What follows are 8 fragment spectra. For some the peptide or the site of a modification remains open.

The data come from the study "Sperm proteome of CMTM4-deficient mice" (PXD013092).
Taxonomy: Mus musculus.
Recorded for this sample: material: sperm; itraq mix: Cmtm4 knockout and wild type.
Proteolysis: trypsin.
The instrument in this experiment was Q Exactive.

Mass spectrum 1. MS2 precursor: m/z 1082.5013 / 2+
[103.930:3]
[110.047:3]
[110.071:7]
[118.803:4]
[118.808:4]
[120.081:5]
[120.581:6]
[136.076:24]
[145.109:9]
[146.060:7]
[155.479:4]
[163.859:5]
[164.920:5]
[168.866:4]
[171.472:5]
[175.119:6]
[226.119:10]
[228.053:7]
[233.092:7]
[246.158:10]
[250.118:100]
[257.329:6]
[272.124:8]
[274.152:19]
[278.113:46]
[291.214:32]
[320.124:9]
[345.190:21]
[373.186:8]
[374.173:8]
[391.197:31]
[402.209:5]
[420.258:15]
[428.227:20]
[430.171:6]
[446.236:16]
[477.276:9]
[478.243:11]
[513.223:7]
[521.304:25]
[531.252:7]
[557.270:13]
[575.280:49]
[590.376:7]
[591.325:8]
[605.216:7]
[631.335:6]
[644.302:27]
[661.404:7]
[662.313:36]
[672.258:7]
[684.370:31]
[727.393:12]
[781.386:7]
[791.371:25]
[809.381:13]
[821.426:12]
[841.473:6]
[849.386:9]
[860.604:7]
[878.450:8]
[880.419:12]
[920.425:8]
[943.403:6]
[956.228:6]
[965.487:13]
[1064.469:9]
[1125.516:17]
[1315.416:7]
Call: NYIFDGVMVC[+57.0215]SGHYTEK[+144.1021]
Posterior probability: 99%
Error: -0.3 ppm | Order not fixed by the main ion series: N1-Y2, F4-V7, M8-V9
Annotation: 110.071 immonium H | 120.081 immonium F | 136.076 immonium Y | 145.109 tag ion | 250.118 a2+ | 272.124 int(DGV) | 278.113 b2+ | 291.214 y1+ | 320.124 int(FDG) | 373.186 b3-H2O+ | 374.173 b3-NH3+ | 391.197 b3+ | 420.258 y2+ | 521.304 y3+ | 684.370 y4+ | 781.386 a7+ | 791.371 b7-H2O+ | 809.381 b7+ | 821.426 y5+ | 878.450 y6+ | 965.487 y7+ | 1125.516 y8+

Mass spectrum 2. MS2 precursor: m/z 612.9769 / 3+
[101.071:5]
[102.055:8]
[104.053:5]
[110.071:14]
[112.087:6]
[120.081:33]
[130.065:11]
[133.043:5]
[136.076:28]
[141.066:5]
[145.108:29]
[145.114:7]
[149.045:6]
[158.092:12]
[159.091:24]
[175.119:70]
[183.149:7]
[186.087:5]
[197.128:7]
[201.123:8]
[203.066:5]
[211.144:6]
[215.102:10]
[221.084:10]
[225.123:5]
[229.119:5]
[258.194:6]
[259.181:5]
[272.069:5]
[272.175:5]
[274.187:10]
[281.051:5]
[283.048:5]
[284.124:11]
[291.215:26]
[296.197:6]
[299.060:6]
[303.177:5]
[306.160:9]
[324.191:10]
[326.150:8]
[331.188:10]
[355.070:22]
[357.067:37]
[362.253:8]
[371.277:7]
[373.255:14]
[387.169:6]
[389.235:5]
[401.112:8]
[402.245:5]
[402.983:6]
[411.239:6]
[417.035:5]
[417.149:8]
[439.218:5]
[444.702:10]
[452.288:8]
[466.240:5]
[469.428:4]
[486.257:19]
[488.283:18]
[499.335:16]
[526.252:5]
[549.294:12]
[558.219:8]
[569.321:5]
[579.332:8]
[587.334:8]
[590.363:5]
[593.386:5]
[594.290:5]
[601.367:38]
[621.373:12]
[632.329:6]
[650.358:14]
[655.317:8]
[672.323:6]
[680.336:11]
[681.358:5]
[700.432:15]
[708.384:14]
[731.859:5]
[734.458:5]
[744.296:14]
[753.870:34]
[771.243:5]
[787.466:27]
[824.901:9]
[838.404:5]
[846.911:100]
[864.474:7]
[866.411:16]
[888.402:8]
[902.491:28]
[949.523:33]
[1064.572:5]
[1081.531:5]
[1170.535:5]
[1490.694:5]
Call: [+144.1021]-WFATTDWIAIYQR with a sodium ion in place of a proton (+21.982 Da); the site is not settled
Posterior probability: 90%
Annotation: 101.071 immonium Q | 112.087 immonium R-NH3 | 120.081 immonium F | 136.076 immonium Y | 145.108 tag ion | 158.092 y1-NH3+ | 159.091 immonium W | 175.119 y1+ | 303.177 y2+ | 331.188 b1+ | 466.240 y3+ | 549.294 b3+ | 594.290 y9++ | 632.329 b4-H2O+ | 650.358 y5+ | 680.336 y11++ | 753.870 y12++ | 888.402 b6+ | 949.523 y7+

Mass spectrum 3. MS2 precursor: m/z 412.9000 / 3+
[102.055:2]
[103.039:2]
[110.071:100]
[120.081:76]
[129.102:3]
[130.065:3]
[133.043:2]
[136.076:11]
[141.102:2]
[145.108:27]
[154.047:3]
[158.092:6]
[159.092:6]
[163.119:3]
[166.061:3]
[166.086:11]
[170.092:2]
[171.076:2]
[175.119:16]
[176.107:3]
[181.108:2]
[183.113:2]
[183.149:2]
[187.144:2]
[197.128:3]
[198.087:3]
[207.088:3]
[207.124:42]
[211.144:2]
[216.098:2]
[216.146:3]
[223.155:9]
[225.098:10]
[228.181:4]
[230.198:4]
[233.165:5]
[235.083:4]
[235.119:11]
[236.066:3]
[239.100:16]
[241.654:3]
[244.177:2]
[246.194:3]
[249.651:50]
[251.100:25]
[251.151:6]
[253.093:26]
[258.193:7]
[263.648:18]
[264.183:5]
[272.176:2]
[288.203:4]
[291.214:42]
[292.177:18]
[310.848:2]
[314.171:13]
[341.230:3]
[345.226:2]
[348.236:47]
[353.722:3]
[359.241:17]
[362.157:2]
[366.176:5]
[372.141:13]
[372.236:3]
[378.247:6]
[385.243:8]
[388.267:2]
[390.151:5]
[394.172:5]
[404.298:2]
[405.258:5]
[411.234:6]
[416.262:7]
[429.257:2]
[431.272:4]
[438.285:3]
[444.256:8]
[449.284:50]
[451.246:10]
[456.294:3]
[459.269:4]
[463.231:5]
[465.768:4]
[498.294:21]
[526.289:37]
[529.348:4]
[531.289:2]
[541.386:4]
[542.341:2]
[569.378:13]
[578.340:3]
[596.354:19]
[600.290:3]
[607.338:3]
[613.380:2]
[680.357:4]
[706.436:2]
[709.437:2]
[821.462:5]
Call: [+144.1021]-LTPIHDHIF
Posterior probability: 65%
Annotation: 110.071 immonium H | 120.081 immonium F | 145.108 tag ion | 166.086 y1+ | 230.198 a1+ | 258.193 b1+ | 341.230 b2-H2O+ | 353.722 b5++ | 359.241 b2+ | 366.176 int(IHD) | 390.151 int(HDH) | 411.234 b6++ | 438.285 b3-H2O+ | 456.294 b3+ | 463.231 int(PIHD) | 541.386 a4+ | 569.378 b4+ | 600.290 int(PIHDH) | 706.436 b5+ | 821.462 b6+

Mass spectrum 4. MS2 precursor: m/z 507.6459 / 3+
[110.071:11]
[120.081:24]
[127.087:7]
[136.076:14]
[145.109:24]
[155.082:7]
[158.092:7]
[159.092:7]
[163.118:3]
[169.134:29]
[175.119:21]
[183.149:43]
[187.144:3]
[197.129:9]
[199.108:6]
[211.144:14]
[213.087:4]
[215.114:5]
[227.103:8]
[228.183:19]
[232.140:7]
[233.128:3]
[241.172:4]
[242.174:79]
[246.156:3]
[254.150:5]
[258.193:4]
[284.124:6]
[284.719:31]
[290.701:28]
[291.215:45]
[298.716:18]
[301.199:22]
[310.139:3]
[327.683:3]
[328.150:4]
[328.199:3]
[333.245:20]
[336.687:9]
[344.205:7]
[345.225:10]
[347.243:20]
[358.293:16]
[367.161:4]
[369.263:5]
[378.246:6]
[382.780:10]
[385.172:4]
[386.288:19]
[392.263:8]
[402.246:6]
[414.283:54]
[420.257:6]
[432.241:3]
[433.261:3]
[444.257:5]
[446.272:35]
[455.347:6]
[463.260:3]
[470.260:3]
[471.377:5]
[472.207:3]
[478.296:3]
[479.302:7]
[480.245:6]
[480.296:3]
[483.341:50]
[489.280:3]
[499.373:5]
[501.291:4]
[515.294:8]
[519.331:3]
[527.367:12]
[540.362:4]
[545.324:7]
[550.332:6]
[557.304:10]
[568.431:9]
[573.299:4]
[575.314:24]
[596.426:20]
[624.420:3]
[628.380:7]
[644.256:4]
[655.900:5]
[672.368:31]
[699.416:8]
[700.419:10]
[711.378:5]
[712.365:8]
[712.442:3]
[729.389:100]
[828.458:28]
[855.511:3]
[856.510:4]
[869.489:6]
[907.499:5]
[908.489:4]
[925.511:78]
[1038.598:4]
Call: [+144.1021]-EGIALAVGLASTK[+144.1021] as its M+3 isotope
Posterior probability: 90%
Order not fixed by the main ion series: E1-I3, V7-G8, A10-S11
Annotation: 145.109 tag ion | 246.156 a1+ | 291.215 y1+ | 392.263 y2+ | 444.257 b3+ | 515.294 b4+ | 550.332 y4+ | 628.380 b5+ | 699.416 b6+ | 700.419 b6+ 13C | 855.511 b8+ | 856.510 b8+ 13C

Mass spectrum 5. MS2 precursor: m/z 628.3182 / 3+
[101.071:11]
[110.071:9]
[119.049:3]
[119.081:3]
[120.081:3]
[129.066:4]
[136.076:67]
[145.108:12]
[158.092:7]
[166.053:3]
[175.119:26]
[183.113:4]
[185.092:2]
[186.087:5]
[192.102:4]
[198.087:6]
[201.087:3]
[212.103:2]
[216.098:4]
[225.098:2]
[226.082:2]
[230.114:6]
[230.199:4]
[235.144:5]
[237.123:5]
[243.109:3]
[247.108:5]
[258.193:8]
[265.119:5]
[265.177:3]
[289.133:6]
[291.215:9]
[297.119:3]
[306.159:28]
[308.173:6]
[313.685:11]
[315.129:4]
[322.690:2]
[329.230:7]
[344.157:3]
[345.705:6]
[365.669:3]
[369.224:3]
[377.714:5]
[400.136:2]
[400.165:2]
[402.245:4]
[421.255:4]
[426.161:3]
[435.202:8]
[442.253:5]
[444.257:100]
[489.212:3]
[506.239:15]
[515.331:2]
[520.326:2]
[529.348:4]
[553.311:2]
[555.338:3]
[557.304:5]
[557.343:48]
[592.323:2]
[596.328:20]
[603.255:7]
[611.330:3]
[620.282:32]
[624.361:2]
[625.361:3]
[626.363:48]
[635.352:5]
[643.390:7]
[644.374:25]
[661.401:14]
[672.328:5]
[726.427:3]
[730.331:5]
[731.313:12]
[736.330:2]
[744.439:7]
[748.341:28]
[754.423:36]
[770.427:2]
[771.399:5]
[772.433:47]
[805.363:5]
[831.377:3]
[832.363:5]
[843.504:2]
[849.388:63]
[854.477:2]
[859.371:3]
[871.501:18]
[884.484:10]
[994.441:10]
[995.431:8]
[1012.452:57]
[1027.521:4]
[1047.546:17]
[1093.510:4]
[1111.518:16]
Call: [+144.1021]-IADISQVYTQNAEMR
Posterior probability: 99%
Error: -2.6 ppm | Order not fixed by the main ion series: none
Annotation: 101.071 immonium Q | 136.076 immonium Y | 145.108 tag ion | 158.092 y1-NH3+ | 175.119 y1+ | 186.087 int(NA) | 198.087 int(SQ-H2O) | 201.087 int(AE) | 212.103 int(TQ-H2O) | 216.098 int(SQ) | 230.114 int(TQ) | 230.199 a1+ | 237.123 int(YT-CO) | 243.109 int(QN) | 247.108 int(YT-H2O) | 258.193 b1+ | 265.119 int(YT) | 289.133 y2-NH3+ | 297.119 int(NAE-H2O) | 306.159 y2+ | 315.129 int(NAE) | 329.230 b2+ | 344.157 int(TQN) | 365.669 y6-H2O++ | 435.202 y3+ | 444.257 b3+ | 489.212 y4-NH3+ | 506.239 y4+ | 529.348 a4+ | 557.343 b4+ | 603.255 y5-NH3+ | 620.282 y5+ | 626.363 b5-H2O+ | 644.374 b5+ | 730.331 y6-H2O+ | 731.313 y6-NH3+ | 744.439 a6+ | 748.341 y6+ | 754.423 b6-H2O+ | 772.433 b6+ | 831.377 y7-H2O+ | 832.363 y7-NH3+ | 843.504 a7+ | 849.388 y7+ | 854.477 b7-NH3+ | 871.501 b7+ | 994.441 y8-H2O+ | 995.431 y8-NH3+ | 1012.452 y8+ | 1093.510 y9-H2O+ | 1111.518 y9+

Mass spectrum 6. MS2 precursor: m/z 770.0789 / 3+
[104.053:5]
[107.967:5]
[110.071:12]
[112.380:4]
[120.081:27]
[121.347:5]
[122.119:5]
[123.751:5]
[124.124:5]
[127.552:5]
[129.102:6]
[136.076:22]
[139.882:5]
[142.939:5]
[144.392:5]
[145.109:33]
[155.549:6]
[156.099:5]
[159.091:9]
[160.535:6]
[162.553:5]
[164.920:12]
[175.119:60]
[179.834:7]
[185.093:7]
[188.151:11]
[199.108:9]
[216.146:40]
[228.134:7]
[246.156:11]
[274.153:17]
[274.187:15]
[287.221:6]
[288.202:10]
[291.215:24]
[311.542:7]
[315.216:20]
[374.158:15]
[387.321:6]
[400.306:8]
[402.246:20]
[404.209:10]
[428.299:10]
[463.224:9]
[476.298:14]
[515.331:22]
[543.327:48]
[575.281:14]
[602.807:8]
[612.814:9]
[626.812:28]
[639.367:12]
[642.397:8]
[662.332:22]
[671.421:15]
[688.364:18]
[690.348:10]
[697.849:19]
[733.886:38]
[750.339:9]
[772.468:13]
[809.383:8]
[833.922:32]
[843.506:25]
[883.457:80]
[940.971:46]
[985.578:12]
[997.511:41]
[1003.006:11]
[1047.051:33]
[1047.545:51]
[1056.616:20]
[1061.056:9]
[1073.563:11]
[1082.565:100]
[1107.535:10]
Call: [+144.1021]-AVLDVAETGTEAAAATGVIGGIR and a sodium ion in place of a proton (+21.982 Da), position not fixed by the fragments
Posterior probability: 90%
Annotation: 145.109 tag ion | 175.119 y1+ | 188.151 a1+ | 216.146 b1+ | 228.134 int(IGG) | 287.221 a2+ | 288.202 y2+ | 315.216 b2+ | 400.306 a3+ | 402.246 y4+ | 428.299 b3+ | 515.331 y5+ | 543.327 b4+ | 642.397 b5+ | 671.421 y7+ | 733.886 y16++ | 772.468 y8+ | 833.922 y18++ | 843.506 y9+ | 883.457 y19++ | 940.971 y20++ | 985.578 y11+ | 997.511 y21++ | 1047.051 y22++ | 1047.545 y22++ 13C | 1056.616 y12+

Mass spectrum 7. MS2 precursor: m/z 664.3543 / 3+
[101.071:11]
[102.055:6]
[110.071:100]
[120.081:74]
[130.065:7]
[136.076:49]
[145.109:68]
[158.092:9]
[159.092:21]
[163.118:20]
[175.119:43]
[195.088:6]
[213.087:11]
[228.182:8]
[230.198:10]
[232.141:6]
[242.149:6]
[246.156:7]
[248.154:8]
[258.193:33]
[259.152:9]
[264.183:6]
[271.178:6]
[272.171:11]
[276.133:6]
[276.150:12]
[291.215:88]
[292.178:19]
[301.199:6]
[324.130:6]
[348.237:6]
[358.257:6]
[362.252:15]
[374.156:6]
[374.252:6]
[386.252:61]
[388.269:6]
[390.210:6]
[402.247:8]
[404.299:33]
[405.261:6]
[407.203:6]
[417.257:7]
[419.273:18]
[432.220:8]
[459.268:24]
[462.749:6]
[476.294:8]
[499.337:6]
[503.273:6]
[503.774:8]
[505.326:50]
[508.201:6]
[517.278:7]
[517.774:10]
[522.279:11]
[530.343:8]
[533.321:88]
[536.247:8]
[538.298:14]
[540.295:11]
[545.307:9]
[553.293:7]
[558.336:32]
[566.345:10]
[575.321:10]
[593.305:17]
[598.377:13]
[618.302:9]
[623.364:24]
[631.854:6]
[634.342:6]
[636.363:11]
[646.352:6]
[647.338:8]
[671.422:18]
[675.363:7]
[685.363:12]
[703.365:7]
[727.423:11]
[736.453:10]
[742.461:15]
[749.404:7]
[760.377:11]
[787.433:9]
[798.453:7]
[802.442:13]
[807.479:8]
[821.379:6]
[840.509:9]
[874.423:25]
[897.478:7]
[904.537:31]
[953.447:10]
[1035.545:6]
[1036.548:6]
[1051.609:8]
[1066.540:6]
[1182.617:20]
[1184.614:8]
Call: [+144.1021]-FFTYGNFQLEGHLK[+144.1021] as its M+2 isotope
Posterior probability: 98%
Order not fixed by the main ion series: F2-T3, Y4-G5, F7-Q8, G11-H12
Annotation: 101.071 immonium Q | 102.055 immonium E | 110.071 immonium H | 120.081 immonium F | 136.076 immonium Y | 145.109 tag ion | 264.183 a1+ | 291.215 y1+ | 292.178 b1+ | 324.130 int(EGH) | 404.299 y2+ | 522.279 b3-H2O+ | 540.295 b3+ | 598.377 y4+ | 727.423 y5+ | 760.377 b5+ | 840.509 y6+ | 874.423 b6+

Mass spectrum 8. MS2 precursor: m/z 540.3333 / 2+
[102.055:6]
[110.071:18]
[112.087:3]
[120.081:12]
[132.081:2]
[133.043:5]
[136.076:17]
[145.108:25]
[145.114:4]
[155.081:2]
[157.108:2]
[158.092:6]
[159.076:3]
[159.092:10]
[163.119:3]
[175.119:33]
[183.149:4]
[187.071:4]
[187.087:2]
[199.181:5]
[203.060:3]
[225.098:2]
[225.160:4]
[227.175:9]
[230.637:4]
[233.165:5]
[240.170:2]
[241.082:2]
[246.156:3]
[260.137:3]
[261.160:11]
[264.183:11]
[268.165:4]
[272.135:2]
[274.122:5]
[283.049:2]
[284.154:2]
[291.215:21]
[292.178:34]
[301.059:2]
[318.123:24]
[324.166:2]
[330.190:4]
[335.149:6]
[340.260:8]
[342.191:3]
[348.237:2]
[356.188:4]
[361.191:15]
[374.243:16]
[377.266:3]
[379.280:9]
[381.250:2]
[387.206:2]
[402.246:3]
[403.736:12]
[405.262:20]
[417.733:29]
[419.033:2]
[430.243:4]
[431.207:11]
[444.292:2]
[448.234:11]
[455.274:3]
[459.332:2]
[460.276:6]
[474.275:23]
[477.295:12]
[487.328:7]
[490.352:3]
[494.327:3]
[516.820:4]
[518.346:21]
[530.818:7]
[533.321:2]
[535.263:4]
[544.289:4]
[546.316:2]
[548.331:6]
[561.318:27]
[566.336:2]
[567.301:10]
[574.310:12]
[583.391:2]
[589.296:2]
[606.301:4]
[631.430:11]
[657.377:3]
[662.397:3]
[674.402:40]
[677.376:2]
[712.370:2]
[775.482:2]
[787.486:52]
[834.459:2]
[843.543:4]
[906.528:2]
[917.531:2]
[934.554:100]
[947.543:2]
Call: [+144.1021]-FIILLC[+57.0215]R as its M+1 isotope
Posterior probability: 99%
Order not fixed by the main ion series: none
Annotation: 112.087 immonium R-NH3 | 120.081 immonium F | 133.043 immonium C(cam) | 145.108 tag ion | 157.108 y1-H2O+ | 158.092 y1-NH3+ | 175.119 y1+ | 264.183 a1+ | 292.178 b1+ | 318.123 y2-NH3+ | 335.149 y2+ | 340.260 int(IIL) | 377.266 a2+ | 387.206 int(LLC[+57.0215]) | 405.262 b2+ | 431.207 y3-NH3+ | 448.234 y3+ | 490.352 a3+ | 518.346 b3+ | 544.289 y4-NH3+ | 561.318 y4+ | 631.430 b4+ | 657.377 y5-NH3+ | 674.402 y5+ | 787.486 y6+